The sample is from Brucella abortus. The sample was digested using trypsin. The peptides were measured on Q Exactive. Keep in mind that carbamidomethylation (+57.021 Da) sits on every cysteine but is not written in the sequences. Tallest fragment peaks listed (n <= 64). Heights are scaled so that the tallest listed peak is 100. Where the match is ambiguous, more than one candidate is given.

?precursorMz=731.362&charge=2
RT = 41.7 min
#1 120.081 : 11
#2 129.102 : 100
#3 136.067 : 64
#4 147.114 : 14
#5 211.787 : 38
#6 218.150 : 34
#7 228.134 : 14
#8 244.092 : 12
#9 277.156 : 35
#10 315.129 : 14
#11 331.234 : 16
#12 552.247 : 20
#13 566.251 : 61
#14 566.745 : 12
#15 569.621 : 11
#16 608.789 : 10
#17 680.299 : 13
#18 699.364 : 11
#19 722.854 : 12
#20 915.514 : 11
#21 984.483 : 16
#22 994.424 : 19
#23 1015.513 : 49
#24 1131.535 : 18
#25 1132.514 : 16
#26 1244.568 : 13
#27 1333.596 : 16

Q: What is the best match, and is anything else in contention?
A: KSDFSDWAGHIAK (very strong, 99%)

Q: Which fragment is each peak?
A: 129.102 y1-H2O, 566.251 b10++, 218.150 y2, 994.424 b9, 1333.596 y12, 984.483 y9, 331.234 y3, 147.114 y1, 680.299 b6, 1244.568 b11, 722.854 parent-NH3++, 120.081 immonium F

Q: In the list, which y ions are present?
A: y1, y2, y3, y9 and y12.

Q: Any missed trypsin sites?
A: 1 (after K1).

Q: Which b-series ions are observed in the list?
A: b6, b9, b10 and b11.